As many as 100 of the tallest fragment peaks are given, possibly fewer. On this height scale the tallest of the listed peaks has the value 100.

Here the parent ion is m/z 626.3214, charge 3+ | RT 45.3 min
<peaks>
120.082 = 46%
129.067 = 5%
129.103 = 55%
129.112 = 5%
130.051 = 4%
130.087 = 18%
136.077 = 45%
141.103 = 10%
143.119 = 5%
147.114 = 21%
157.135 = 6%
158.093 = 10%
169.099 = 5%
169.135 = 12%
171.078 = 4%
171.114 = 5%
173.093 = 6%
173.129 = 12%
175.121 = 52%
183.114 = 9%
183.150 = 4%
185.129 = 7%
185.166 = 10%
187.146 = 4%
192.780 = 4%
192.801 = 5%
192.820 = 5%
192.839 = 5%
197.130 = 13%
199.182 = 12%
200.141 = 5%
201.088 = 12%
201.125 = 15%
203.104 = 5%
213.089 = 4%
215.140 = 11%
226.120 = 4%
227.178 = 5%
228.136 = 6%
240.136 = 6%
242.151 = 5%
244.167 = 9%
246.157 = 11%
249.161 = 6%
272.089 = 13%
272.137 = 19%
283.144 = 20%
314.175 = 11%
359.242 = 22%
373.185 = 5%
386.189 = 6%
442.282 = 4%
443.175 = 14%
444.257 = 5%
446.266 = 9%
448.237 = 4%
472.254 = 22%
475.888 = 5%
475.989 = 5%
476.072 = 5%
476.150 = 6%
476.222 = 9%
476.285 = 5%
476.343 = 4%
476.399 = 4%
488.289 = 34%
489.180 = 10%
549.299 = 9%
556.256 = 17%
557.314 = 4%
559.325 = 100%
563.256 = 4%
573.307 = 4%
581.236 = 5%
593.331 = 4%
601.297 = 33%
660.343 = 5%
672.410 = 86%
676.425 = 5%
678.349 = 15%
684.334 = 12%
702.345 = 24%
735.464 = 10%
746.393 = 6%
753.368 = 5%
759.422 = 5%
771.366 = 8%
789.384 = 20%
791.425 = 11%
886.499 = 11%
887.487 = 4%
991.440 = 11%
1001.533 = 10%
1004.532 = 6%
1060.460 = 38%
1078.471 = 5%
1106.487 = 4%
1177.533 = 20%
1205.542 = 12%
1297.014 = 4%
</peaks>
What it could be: {"RDTVETSSDS[Formyl]VIAEIAR": "30%", "something else": "70%"}
Labelled peaks:
  129.112 a1
  157.135 int. IA-28
  158.093 y1-17
  173.093 int. AE-28
  173.129 int. TV-28
  175.121 y1
  183.114 int. TV-18
  185.129 int. IA
  201.088 int. AE
  201.125 int. TV
  246.157 y2
  272.137 b2
  314.175 int. IAE
  359.242 y3
  373.185 b3
  386.189 b7-18^2+
  444.257 a4
  472.254 b4
  488.289 y4
  559.325 y5
  573.307 a5
  601.297 b5
  672.410 y6
  684.334 b6-18
  702.345 b6
  771.366 b7-18
  789.384 b7
  886.499 y8
  991.440 b9
  1001.533 y9
  1177.533 a11
  1205.542 b11

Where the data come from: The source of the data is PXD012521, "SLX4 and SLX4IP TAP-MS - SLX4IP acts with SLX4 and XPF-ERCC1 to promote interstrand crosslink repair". The sample is from Homo sapiens. Conditions of this sample: strain: HEK293T; material: cells; genotype: stable expression of C-terminal SFB-tagged SLX4IP; treatment: untreated; extract: tandem affinity purification (streptavidin and S-protein beads). enzyme=trypsin. The instrument in this experiment was Q Exactive; ions were fragmented by HCD.